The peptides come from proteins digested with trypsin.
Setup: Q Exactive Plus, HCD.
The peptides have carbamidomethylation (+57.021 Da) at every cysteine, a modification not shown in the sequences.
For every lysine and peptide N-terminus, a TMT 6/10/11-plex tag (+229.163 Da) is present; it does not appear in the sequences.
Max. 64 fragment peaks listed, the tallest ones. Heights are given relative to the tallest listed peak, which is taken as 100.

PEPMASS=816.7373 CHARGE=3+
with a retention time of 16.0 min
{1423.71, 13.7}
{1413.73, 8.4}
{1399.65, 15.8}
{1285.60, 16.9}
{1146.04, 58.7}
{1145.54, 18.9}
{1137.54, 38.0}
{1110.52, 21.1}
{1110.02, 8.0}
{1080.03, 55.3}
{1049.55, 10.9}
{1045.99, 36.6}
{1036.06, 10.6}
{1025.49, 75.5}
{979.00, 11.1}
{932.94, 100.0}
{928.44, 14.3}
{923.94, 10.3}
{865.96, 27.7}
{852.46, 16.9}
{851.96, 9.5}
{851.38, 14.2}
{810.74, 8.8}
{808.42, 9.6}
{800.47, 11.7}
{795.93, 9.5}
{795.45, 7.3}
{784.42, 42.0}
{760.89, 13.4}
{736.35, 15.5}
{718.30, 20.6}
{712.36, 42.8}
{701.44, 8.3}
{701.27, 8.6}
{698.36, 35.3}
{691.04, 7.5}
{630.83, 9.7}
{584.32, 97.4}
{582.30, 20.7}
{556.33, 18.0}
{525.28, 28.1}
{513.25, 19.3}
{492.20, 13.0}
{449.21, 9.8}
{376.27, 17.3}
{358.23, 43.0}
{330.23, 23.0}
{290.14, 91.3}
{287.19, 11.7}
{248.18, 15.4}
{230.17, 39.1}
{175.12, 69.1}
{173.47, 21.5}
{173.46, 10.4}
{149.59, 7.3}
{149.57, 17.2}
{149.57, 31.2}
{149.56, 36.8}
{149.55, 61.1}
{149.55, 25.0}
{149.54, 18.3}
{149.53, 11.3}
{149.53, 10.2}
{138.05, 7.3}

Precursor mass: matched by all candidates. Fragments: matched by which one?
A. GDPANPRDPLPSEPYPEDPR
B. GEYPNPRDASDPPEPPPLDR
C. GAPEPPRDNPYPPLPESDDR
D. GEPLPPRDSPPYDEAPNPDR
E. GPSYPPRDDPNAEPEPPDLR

C fits best.

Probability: 99%
Marked peaks:
175.12 → y_1
230.17 → cleaved tag
287.19 → b_1
290.14 → y_2
330.23 → a_2
358.23 → b_2
492.20 → y_4
513.25 → y_9^2+
525.28 → b_8^2+
556.33 → a_4
582.30 → b_9^2+
584.32 → b_4
630.83 → b_10^2+
701.27 → y_6-17
712.36 → b_11^2+
718.30 → y_6
760.89 → b_12^2+
810.74 → precursor-18^3+
865.96 → b_14^2+
923.94 → y_16-18^2+
928.44 → y_8
932.94 → y_16^2+
979.00 → b_16^2+
1025.49 → y_9
1045.99 → y_18^2+
1049.55 → b_8
1080.03 → b_18^2+
1137.54 → b_19^2+
1285.60 → y_11
1399.65 → y_12
1423.71 → b_11